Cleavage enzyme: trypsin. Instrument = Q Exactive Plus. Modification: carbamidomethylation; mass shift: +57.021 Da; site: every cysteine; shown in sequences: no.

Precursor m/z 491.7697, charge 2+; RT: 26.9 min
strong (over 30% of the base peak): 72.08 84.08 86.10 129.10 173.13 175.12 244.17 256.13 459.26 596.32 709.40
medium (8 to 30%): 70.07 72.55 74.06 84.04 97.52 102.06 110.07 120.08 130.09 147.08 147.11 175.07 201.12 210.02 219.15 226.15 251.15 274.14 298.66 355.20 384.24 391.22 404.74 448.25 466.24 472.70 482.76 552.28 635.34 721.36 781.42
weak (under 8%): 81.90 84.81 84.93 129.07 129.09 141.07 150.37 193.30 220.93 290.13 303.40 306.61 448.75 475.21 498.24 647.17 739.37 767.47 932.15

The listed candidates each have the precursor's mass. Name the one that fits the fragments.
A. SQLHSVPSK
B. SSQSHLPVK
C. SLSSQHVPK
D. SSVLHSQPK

Option D.

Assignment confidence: high, 99%
Annotated peaks:
y1 +K 147.11
y2 +P 244.17
y4 +SQ 459.26
y5 +H 596.32
y5 2+ 298.66
y6 +L 709.40
y6 2+ 355.20
y7 2+ +V 404.74
y8 2+ +S 448.25
b2 +SS 175.07
b3 +V 274.14
b7 739.37
y1-H2O 129.10
y1-NH3 130.09
y2-H2O 226.15
b3-H2O 256.13
b7-H2O 721.36
a2 147.08
prec-H2O 2+ 482.76
int(LH) 251.15
int(LHSQ) 466.24
imm. P 70.07
imm. V 72.08
imm. Q-NH3 84.04
imm. K-NH3 84.08
imm. L/I 86.10
imm. H 110.07